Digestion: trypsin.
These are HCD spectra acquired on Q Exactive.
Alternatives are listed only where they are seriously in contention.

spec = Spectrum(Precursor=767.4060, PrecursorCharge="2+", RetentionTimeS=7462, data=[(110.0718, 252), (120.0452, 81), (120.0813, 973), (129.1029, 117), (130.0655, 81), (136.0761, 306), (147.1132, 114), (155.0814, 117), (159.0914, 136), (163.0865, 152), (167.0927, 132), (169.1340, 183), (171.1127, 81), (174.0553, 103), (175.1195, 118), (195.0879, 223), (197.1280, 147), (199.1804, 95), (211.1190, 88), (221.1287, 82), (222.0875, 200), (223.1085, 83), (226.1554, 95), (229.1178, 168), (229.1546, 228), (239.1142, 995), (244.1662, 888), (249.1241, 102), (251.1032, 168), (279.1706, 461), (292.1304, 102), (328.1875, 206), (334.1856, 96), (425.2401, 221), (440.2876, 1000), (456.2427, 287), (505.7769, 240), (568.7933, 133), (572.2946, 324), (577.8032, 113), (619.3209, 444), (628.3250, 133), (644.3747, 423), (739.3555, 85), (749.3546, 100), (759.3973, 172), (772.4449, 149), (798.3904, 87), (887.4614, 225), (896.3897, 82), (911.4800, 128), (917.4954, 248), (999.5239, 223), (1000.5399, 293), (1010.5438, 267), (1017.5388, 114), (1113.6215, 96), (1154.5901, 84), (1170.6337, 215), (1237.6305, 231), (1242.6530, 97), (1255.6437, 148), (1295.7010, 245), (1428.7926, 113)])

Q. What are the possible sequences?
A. THPVHPELVSGTFL
Certainty: very strong

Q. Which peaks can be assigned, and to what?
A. 239.1142 b(2); 120.0813 imm F; 279.1706 y(2); 619.3209 b(12)-18^2; 572.2946 b(5); 456.2427 b(8)^2; 1010.5438 b(9); 110.0718 imm H; 1295.7010 y(12); 505.7769 b(9)^2; 1237.6305 b(12)-18; 1255.6437 b(12); 568.7933 b(11)-18^2; 628.3250 b(12)^2; 911.4800 b(8); 577.8032 b(11)^2; 334.1856 internal HPV; 211.1190 a(2); 798.3904 b(7); 1154.5901 b(11)

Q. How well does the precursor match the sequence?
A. The calculated m/z equals 767.4066; accordingly, the error equals -0.8 ppm.